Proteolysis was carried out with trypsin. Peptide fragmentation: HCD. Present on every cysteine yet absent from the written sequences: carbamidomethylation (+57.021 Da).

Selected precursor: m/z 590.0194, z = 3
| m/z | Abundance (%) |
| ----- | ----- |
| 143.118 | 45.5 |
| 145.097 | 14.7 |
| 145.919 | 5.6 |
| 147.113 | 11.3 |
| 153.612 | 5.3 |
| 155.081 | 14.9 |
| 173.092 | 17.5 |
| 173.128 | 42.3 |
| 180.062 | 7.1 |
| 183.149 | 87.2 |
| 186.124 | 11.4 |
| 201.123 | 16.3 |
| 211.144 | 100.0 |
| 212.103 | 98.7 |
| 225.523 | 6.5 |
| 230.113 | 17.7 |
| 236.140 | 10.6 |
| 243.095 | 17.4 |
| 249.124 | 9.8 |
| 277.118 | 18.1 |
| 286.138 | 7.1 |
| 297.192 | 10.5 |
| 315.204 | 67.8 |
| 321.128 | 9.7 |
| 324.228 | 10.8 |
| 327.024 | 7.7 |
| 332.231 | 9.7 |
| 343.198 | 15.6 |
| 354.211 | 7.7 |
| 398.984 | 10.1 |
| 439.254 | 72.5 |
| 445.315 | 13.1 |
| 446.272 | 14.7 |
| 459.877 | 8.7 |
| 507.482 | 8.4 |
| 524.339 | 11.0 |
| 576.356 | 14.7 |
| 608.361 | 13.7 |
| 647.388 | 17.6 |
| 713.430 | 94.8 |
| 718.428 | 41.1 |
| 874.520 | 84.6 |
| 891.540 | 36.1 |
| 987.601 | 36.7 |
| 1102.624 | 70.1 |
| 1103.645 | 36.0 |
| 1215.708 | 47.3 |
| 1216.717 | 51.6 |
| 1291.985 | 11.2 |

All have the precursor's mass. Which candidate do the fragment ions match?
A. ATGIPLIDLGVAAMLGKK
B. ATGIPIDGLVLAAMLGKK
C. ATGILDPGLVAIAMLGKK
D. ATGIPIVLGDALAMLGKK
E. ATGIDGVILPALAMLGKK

Final answer: A, ATGIPLIDLGVAAMLGKK.

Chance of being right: 99%
Matched peaks:
mz,ion
147.113,y1
332.231,y3
445.315,y4
576.356,y5
647.388,y6
718.428,y7
874.520,y9
987.601,y10
1102.624,y11
1215.708,y12
608.361,y12++
713.430,y14++
173.092,b2
230.113,b3
343.198,b4
315.204,y3-NH3
155.081,b2-H2O
212.103,b3-H2O
1103.645,b12-H2O
145.097,a2
183.149,internal-IP-CO
186.124,internal-GK
211.144,internal-IP
286.138,internal-DLG
324.228,internal-IPL
439.254,internal-PLID
1216.717,y12 M+1